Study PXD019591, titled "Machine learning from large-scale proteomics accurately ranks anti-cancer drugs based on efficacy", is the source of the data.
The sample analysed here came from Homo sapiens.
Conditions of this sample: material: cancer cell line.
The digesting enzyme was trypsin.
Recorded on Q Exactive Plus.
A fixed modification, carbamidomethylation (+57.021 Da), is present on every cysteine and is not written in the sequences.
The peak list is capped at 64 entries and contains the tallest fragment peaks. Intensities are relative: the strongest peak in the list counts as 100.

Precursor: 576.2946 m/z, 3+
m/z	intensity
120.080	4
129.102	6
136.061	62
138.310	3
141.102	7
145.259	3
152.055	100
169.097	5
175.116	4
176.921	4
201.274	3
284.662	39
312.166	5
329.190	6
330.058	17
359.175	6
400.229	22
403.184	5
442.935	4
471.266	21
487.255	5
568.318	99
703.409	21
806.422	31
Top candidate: MVQLS(ph)PPALAAPAAPGR (90%)
Chemical formula: C73H124N21O23PS; Precursor error: -1.0 ppm; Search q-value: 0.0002; From protein: T-cell acute lymphocytic leukemia protein 1 (TAL1, P17542); Protein positions: 118-134; Precursor neutral mass: 1725.862 Da
Explained peaks:
120.080	4	n/a
129.102	6	n/a
136.061	62	n/a
138.310	3	n/a
141.102	7	internal-PA-CO
145.259	3	n/a
152.055	100	n/a
169.097	5	internal-PA
175.116	4	y1
176.921	4	n/a
201.274	3	n/a
284.662	39	y6^2
312.166	5	y3-NH3
329.190	6	y3
330.058	17	n/a
359.175	6	b3
400.229	22	y4
403.184	5	n/a
442.935	4	n/a
471.266	21	y5
487.255	5	n/a
568.318	99	y6
703.409	21	n/a
806.422	31	b8-H3PO4